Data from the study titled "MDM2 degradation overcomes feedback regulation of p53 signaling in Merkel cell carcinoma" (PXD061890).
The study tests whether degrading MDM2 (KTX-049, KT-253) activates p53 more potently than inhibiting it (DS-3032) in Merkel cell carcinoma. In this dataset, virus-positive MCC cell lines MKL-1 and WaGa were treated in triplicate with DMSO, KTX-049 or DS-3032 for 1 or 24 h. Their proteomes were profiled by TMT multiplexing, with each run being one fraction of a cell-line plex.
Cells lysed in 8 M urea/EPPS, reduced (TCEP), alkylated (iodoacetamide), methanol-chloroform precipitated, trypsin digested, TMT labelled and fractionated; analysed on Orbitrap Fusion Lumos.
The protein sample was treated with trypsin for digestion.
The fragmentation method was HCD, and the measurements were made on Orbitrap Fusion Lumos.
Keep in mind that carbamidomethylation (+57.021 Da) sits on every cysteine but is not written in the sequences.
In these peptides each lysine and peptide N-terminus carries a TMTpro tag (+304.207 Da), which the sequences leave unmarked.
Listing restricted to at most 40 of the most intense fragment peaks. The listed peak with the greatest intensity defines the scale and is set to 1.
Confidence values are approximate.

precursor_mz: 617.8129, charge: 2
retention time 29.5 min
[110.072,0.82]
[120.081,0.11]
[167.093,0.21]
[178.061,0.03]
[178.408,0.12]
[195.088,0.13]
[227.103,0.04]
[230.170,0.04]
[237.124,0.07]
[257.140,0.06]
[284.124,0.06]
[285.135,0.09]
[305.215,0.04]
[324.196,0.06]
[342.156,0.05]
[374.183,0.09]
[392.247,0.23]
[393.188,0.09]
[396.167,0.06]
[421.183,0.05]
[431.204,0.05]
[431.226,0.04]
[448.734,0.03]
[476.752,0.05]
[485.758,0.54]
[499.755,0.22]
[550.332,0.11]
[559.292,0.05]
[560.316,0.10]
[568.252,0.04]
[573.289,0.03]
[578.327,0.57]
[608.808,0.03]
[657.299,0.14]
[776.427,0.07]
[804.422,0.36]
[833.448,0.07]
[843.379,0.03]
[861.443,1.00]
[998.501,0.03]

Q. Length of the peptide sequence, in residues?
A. 8 amino acid residues.

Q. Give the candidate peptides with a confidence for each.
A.
* SWPEGHFA (confidence 0.99)

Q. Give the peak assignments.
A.
237.12,y2
374.18,y3
431.20,y4
657.30,y6
843.38,y7
392.25,b1
578.33,b2
804.42,b4
861.44,b5
998.50,b6
499.76,b6++
573.29,b7++
560.32,b2-H2O
550.33,a2
776.43,a4
833.45,a5
608.81,parent-H2O++
167.09,internal GH-CO
195.09,internal GH
227.10,internal PE
257.14,internal HF-CO
284.12,internal PEG
285.14,internal HF
342.16,internal GHF
421.18,internal PEGH
568.25,internal PEGHF
110.07,imm. H
120.08,imm. F
305.22,tag ion

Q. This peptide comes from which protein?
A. Activator of 90 kDa heat shock protein ATPase homolog 1 (AHSA1, O95433), residues 278 to 285.

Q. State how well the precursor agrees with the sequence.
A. From the calculated m/z, 617.8124, an error of +0.8 ppm follows.

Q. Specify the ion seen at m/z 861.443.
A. The signal at m/z 861.443 is annotated b5: the first 5 residues (SWPEG), charge 1+.